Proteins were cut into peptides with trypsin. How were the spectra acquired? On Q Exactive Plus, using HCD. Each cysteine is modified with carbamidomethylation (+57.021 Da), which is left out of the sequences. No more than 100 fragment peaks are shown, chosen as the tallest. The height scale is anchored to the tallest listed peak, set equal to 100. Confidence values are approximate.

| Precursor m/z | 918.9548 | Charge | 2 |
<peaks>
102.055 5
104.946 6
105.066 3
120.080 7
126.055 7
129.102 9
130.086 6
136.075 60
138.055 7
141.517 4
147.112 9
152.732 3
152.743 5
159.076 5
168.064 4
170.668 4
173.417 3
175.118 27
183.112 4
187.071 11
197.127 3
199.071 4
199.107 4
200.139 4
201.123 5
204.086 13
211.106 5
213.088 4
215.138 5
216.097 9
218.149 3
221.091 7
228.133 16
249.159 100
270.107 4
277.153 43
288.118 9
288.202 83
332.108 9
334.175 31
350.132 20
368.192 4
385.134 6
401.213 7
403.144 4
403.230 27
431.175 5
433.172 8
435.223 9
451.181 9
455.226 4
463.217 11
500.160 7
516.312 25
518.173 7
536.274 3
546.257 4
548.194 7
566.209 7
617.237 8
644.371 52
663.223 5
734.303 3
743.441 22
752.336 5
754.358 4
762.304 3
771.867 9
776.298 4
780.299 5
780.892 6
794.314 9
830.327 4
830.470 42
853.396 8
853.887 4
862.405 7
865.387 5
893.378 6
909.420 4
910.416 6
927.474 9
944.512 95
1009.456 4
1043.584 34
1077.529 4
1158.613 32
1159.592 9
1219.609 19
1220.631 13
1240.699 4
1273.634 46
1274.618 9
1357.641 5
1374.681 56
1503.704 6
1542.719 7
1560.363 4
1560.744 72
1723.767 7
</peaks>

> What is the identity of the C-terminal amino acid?
Arginine, written R.

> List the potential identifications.
IYGETDDVNSVQLDIR (very high)

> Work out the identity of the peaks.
[(102.055, "immonium E"), (136.075, "immonium Y"), (159.076, "internal GE-CO"), (175.118, "y1+"), (187.071, "internal GE"), (200.139, "internal VQ-CO"), (221.091, "internal YG"), (228.133, "internal VQ"), (249.159, "a2+"), (270.107, "internal GET-H2O"), (277.153, "b2+"), (288.118, "internal GET"), (288.202, "y2+"), (332.108, "internal TDD"), (334.175, "b3+"), (350.132, "internal YGE"), (403.144, "internal GETD"), (403.230, "y3+"), (431.175, "internal TDDV"), (435.223, "a4+"), (451.181, "internal YGET"), (463.217, "b4+"), (516.312, "y4+"), (546.257, "b5-H2O+"), (644.371, "y5+"), (743.441, "y6+"), (771.867, "y14-H2O++"), (794.314, "b7+"), (830.470, "y7+"), (853.396, "y15-H2O++"), (853.887, "y15-NH3++"), (862.405, "y15++"), (865.387, "a8+"), (893.378, "b8+"), (944.512, "y8+"), (1043.584, "y9+"), (1158.613, "y10+"), (1273.634, "y11+"), (1374.681, "y12+"), (1560.744, "y14+")]